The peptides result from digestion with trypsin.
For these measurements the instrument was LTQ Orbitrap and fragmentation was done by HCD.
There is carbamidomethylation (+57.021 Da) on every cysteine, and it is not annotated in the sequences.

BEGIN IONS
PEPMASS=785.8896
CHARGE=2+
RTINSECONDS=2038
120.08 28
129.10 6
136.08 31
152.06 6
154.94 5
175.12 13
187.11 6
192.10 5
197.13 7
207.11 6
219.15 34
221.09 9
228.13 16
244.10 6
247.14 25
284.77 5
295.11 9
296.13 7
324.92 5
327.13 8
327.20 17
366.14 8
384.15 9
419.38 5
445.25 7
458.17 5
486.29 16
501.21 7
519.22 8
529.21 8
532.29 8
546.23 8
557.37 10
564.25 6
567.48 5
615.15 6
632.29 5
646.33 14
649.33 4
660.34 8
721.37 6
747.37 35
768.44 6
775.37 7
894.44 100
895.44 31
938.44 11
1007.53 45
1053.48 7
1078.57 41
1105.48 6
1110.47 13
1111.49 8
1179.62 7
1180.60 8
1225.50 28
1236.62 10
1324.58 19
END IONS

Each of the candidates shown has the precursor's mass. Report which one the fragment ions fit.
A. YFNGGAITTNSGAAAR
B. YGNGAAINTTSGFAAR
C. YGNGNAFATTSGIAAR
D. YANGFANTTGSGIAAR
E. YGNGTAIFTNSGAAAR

Chosen: E (YGNGTAIFTNSGAAAR).

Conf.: near certain
Identified fragments:
y1	175.12
y5	445.25
y6	532.29
y7	646.33
y8	747.37
y9	894.44
y10	1007.53
y11	1078.57
y12	1179.62
y13	1236.62
b2	221.09
b6-H2O	546.23
imm(F)	120.08
imm(Y)	136.08